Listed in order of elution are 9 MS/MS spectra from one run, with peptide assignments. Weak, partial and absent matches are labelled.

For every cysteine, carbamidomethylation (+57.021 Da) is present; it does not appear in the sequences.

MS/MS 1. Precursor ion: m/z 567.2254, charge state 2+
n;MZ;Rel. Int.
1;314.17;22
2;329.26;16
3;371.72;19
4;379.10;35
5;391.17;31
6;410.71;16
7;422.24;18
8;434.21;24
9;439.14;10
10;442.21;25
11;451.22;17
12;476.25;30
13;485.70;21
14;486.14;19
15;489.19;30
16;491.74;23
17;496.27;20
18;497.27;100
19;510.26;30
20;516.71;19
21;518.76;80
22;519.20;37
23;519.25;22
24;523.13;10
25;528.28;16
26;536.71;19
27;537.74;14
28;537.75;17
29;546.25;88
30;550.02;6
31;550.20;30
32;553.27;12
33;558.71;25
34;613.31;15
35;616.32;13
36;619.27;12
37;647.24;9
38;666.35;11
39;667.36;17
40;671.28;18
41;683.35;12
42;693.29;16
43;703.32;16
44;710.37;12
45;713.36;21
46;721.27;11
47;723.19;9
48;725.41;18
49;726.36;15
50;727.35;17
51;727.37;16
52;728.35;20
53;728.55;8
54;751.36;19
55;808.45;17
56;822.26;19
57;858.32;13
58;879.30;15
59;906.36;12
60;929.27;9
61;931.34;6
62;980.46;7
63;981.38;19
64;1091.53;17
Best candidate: YY(ph)NSDVHR
Match confidence: moderate
Other contenders: Y(ph)YNSDVHR (very low)
Protein: Spermidine synthase (SRM, P19623)
Peak annotations, assuming the first:
m/z 379.10: a2+
m/z 485.70: y7++
m/z 558.71: prec-NH3++
m/z 613.31: y5+
m/z 723.19: b5+
m/z 727.35: y6+
m/z 822.26: b6+

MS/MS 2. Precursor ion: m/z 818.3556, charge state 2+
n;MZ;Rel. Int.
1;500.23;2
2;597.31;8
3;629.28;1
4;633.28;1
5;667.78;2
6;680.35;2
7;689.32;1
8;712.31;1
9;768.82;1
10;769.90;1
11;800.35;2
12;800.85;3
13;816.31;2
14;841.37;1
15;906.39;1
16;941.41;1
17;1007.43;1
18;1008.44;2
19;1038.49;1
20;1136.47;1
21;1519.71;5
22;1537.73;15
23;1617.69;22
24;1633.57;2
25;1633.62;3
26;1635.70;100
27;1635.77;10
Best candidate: EEIQETQT(ph)PTHSR
Match confidence: high
Chemical formula: C63H103N20O29P
Protein: MKI67 FHA domain-interacting nucleolar phosphoprotein (NIFK, Q9BYG3)
Residues the ladder does not order: I3-Q4, Q7-T8, P9-R13
Peak annotations:
m/z 500.23: b4+
m/z 597.31: y5+
m/z 629.28: b5+
m/z 680.35: y6-H3PO4+
m/z 689.32: y11++
m/z 712.31: b6-H2O+
m/z 841.37: b7-NH3+
m/z 906.39: y7+
m/z 941.41: b8-H3PO4+
m/z 1007.43: y8+
m/z 1038.49: b9-H3PO4+
m/z 1136.47: y9+
m/z 1635.70: prec+

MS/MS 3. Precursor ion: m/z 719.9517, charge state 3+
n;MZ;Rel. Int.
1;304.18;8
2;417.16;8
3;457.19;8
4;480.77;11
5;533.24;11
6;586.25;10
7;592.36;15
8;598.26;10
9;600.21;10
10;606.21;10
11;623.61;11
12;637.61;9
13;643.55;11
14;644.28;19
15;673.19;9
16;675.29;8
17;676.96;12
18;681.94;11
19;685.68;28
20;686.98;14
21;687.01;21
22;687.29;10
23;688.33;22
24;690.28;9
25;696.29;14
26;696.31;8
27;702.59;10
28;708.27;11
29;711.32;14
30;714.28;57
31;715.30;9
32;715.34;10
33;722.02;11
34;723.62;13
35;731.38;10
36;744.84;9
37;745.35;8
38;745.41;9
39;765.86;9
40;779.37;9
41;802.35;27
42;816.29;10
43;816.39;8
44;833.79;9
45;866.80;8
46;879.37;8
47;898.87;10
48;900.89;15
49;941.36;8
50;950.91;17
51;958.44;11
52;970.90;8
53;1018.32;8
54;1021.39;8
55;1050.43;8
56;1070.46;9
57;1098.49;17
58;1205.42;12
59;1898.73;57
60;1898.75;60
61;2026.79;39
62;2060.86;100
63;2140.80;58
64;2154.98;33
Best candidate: MQNT(ph)DDEERPQLSDDER
Match confidence: high
Other contenders: MQNTDDEERPQLS(ph)DDER (very low)
Chemical formula: C80H129N26O40PS
Protein: RNA polymerase-associated protein LEO1 (LEO1, Q8WVC0)
Residues the ladder does not order: N3-T4, D6-R9, P10-R17
Peak annotations, assuming the first:
m/z 457.19: b4-H3PO4+
m/z 600.21: b9++
m/z 687.29: prec-H3PO4+++
m/z 714.28: prec-NH3+++
m/z 744.84: y12++
m/z 802.35: y13++
m/z 816.29: b7-H3PO4+
m/z 900.89: y15-H3PO4++
m/z 941.36: y15-NH3++
m/z 1898.73: y15+
m/z 2026.79: y16+

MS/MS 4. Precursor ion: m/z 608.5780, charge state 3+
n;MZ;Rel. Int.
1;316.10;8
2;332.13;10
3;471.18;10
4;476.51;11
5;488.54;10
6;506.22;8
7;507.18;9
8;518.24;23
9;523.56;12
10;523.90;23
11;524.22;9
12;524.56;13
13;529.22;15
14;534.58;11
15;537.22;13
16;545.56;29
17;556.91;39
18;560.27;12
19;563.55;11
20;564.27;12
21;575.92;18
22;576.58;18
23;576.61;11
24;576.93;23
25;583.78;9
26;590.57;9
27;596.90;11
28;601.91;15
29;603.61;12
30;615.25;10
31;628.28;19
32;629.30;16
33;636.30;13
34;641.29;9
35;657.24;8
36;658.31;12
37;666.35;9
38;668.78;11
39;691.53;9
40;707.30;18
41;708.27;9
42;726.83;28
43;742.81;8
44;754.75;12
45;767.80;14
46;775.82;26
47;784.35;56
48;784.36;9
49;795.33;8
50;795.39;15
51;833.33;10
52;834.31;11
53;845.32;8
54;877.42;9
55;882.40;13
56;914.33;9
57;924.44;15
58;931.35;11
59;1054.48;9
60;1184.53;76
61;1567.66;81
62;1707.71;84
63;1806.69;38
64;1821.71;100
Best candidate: GTDS(ph)QAMEEEKPEGHV
Match confidence: high
Chemical formula: C70H111N20O33PS
Protein: Peptidyl-prolyl cis-trans isomerase FKBP5 (FKBP5, Q13451)
Residues the ladder does not order: G1-T2, S4-Q5, M7-E8, K11-V16
Peak annotations:
m/z 332.13: int AME
m/z 518.24: y9-H2O++
m/z 575.92: prec-H3PO4+++
m/z 628.28: y11++
m/z 666.35: y6+
m/z 726.83: y13-H3PO4++
m/z 775.82: y13++
m/z 795.39: y7+
m/z 833.33: y14++
m/z 845.32: b15-NH3++
m/z 924.44: y8+
m/z 931.35: b9-H3PO4+
m/z 1184.53: y10+
m/z 1567.66: y14-H3PO4+

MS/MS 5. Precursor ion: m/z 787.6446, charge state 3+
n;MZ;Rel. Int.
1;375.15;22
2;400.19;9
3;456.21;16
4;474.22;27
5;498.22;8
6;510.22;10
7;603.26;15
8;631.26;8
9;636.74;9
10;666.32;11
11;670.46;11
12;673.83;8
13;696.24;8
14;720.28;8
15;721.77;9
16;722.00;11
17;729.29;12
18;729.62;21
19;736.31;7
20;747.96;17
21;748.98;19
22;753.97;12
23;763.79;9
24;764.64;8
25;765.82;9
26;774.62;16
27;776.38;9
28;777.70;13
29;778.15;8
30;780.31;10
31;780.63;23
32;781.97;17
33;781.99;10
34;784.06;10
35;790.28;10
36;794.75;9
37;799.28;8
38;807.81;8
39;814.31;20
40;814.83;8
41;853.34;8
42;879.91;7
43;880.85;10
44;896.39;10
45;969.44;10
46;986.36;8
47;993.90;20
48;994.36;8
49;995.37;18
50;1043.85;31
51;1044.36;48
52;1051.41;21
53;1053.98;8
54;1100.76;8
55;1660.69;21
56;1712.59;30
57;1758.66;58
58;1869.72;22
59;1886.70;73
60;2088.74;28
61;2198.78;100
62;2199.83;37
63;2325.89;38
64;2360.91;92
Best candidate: ASTDVEMTSSAY(ph)RDTSDSDSR
Match confidence: moderate
Other contenders: ASTDVEMTSSAYRDTS(ph)DSDSR (very low); ASTDVEMTSSAYRDTSDS(ph)DSR (very low)
Peak annotations, assuming the first:
m/z 375.15: b4+
m/z 456.21: b5-H2O+
m/z 474.22: b5+
m/z 603.26: b6+
m/z 720.28: y12++
m/z 763.79: y13++
m/z 781.97: prec-NH3+++
m/z 814.31: y14++
m/z 993.90: y17++
m/z 1051.41: y18++
m/z 1758.66: y15+
m/z 1869.72: y16-H2O+
m/z 2360.91: prec+

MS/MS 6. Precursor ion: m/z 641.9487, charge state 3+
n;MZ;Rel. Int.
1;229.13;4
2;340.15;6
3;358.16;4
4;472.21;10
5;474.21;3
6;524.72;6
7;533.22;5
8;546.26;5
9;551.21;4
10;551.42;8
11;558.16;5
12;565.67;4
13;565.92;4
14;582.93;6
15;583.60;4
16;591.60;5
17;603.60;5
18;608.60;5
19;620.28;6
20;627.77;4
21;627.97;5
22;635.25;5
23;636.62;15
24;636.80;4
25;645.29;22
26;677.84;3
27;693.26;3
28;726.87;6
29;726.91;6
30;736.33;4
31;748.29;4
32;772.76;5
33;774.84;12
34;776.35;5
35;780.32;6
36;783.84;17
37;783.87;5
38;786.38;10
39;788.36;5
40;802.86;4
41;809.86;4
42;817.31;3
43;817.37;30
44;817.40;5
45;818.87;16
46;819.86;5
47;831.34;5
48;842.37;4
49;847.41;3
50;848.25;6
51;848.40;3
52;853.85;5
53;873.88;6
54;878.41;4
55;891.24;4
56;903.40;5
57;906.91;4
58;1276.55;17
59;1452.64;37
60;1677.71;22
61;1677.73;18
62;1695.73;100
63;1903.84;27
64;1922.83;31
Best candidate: DIENYIQDGKDDY(ph)KK
Match confidence: high
Chemical formula: C80H123N20O33P
Protein: DNA repair protein RAD50 (RAD50, Q92878)
Residues the ladder does not order: I6-Q7, D8-K10, D11-K15
Peak annotations:
m/z 340.15: b3-H2O+
m/z 358.16: b3+
m/z 472.21: b4+
m/z 524.72: y8++
m/z 565.92: y13+++
m/z 603.60: y14+++
m/z 645.29: y10++
m/z 748.29: y5+
m/z 774.84: y12-H2O++
m/z 783.84: y12++
m/z 1452.64: y11+
m/z 1677.71: y13-H2O+
m/z 1695.73: y13+

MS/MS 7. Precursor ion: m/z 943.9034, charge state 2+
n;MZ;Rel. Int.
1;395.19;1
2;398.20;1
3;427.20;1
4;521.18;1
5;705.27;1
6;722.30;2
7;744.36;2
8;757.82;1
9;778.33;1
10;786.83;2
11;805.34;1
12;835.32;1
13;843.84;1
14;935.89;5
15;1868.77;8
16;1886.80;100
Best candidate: SLDGASVNENHEIY(ph)MK
Match confidence: high
Chemical formula: C76H120N21O31PS
Residues the ladder does not order: S1-L2, D3-G4, S6-N8, E9-I13, M15-K16
Peak annotations:
m/z 521.18: y3+
m/z 722.30: y11++
m/z 744.36: b8+
m/z 757.82: y12++
m/z 805.34: b14++
m/z 835.32: y14-NH3++
m/z 843.84: y14++
m/z 1886.80: prec+

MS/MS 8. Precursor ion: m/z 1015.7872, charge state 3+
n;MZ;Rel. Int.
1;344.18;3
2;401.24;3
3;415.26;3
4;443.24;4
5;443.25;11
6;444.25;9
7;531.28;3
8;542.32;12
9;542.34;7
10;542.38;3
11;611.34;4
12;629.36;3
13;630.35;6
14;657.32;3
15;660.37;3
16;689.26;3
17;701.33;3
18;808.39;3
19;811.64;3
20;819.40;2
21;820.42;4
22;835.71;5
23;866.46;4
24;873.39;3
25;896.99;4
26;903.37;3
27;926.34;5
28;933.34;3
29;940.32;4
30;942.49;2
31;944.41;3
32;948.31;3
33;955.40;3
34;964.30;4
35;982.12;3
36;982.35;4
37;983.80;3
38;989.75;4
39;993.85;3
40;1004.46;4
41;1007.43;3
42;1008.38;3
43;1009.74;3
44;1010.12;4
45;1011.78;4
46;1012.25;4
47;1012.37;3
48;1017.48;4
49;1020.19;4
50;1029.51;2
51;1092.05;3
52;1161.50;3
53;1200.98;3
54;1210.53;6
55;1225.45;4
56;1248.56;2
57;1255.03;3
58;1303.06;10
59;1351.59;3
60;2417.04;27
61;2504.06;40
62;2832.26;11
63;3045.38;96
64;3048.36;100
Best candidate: TLEVVSPSQSVTGSAGHTPYY(ph)QSPTDEK
Match confidence: very low
Other contenders: TLEVVSPSQSVTGSAGHTPY(ph)YQSPTDEK (very low); TLEVVSPSQSVTGSAGHTPYYQS(ph)PTDEK (very low)
Peak annotations, assuming the first:
m/z 344.18: b3+
m/z 443.25: b4+
m/z 542.32: b5+
m/z 611.34: b6-H2O+
m/z 629.36: b6+
m/z 819.40: b17++
m/z 982.12: y27+++
m/z 1010.12: prec-NH3+++
m/z 1351.59: y25++
m/z 2417.04: y22+
m/z 2504.06: y23+
m/z 3045.38: prec+

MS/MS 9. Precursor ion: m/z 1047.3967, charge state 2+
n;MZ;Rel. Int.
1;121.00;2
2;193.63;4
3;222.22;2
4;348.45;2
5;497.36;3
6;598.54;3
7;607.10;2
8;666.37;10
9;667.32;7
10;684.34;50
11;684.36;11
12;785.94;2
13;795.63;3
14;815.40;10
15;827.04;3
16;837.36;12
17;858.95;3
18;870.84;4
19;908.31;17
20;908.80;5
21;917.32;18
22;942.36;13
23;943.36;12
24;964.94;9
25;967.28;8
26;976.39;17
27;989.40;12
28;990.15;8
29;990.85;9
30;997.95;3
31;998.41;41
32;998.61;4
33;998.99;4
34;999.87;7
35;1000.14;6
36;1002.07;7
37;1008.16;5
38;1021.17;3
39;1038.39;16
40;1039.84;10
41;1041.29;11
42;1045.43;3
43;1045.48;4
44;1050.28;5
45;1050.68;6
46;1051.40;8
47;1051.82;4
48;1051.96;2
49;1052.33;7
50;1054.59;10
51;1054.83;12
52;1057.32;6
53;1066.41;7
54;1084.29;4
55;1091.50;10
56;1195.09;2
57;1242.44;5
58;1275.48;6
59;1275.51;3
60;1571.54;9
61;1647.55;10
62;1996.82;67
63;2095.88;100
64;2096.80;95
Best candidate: IFFDT(ph)DDDDDMPHSTSR
Match confidence: high
Chemical formula: C84H121N22O37PS
Protein: E3 ubiquitin-protein ligase Praja-1 (PJA1, Q8NG27)
Residues the ladder does not order: F3-D4, T5-D6, D9-M11, P12-R17
Peak annotations:
m/z 667.32: y6-NH3+
m/z 684.34: y6+
m/z 908.31: y15-H2O++
m/z 908.80: y15-NH3++
m/z 917.32: y15++
m/z 990.85: y16++
m/z 998.41: prec-H3PO4++
m/z 1038.39: prec-H2O++
m/z 1045.43: y9+
m/z 1066.41: b9-H3PO4+
m/z 1275.48: y11+
m/z 1571.54: y13+

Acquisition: Organism(s): Homo sapiens. Sample details: strain: HEK293T; material: cell lysate; extract: TiO2 phosphopeptide enrichment. The proteins had been digested by trypsin.